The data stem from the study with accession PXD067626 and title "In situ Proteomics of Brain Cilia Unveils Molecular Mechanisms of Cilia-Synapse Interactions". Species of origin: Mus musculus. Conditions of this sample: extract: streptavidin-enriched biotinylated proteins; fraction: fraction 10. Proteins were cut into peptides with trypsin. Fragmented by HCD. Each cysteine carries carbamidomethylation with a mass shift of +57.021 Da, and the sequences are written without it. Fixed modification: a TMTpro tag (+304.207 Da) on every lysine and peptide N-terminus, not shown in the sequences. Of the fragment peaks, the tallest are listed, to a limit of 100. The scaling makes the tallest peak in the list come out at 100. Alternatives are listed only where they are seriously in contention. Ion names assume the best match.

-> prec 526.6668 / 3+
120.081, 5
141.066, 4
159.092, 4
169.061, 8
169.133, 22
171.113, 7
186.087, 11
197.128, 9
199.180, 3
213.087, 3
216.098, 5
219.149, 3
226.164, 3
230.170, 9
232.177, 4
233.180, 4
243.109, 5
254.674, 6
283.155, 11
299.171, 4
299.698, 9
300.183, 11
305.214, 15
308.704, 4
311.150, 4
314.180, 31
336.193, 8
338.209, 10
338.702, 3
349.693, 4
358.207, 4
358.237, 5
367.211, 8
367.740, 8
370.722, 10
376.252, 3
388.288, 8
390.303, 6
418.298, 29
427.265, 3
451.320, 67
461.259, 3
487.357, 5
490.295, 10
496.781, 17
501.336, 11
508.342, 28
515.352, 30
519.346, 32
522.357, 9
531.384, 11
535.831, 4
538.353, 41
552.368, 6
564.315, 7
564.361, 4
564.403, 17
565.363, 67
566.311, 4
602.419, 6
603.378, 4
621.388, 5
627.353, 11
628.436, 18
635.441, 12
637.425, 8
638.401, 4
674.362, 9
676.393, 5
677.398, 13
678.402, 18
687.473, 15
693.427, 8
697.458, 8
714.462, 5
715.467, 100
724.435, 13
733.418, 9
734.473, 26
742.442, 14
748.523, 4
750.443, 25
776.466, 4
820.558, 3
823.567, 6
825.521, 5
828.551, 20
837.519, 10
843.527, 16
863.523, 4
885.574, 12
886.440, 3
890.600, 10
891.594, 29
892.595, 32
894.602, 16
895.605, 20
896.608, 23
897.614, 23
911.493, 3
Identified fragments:
y1 451.320
y1²⁺ 226.164
y2 508.342
y2²⁺ 254.674
y3 565.363
y4 693.427
y5 750.443
y6 863.523
b1 418.298
b2 519.346
b4 715.467
b5 828.551
b6 885.574
y4-NH3 676.393
y4-NH3²⁺ 338.702
y5-NH3 733.418
y5-NH3²⁺ 367.211
b2-H2O 501.336
b4-H2O 697.458
a1 390.303
a4 687.473
int GQG 243.109
int IGQ 299.171
intact tag 305.214
ID: ITPVIGQGGK [confident, 99%]
Chemical formula: C59[13C]14H126N14[15N]4O19 | Theoretical neutral mass: 1576.9798 Da | Bonds covered: 8 of 9 | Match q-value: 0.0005 | Protein's organism: Mus musculus | Measured neutral mass: 1576.979 Da